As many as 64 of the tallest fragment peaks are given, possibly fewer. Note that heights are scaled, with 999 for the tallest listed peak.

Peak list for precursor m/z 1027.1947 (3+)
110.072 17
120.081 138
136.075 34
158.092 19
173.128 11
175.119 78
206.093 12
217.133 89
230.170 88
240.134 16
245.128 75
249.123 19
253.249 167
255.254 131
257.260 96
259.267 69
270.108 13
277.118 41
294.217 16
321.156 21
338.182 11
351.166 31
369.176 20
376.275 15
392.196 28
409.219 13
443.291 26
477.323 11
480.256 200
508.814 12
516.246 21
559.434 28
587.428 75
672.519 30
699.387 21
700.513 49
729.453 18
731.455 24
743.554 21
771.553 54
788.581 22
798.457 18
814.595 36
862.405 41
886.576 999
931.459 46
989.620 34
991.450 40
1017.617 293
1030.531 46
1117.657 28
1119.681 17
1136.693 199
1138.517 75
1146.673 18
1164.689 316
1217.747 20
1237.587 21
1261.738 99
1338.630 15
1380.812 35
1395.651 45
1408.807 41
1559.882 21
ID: [TMT6plex]-K[TMT6plex]IADMFPFFEGTVFEN[Ammonia-loss]GIDAAYR
Chance of being right: 70%
Lower-ranked matches: something unlisted 30%
Matched peaks: imm. F = 120.081, imm. Y = 136.075, y1-NH3 = 158.092, y1 = 175.119, internal FP-CO = 217.133, tag ion = 230.170, internal FP = 245.128, internal FE-CO = 249.123, internal FE = 277.118, b1²⁺ = 294.217, y2-NH3 = 321.156, y2 = 338.182, y3-NH3 = 392.196, y3 = 409.219, y4 = 480.256, a1 = 559.434, b1 = 587.428, a2 = 672.519, b2 = 700.513, a3 = 743.554, b3 = 771.553, y8 = 862.405, b4 = 886.576, a5 = 989.620, y9 = 991.450, b5 = 1017.617, a6 = 1136.693, y10 = 1138.517, b6-H2O = 1146.673, b6 = 1164.689, y11 = 1237.587, b7 = 1261.738, y12 = 1338.630, a8 = 1380.812, y13 = 1395.651, b8 = 1408.807

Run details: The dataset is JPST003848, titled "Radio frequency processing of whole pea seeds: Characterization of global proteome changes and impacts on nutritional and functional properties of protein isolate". Sample: Lathyrus oleraceus subsp. oleraceus. Experimental condition: material: seed protein isolate. Protease: trypsin. The mass spectrometer used for acquisition was Q Exactive.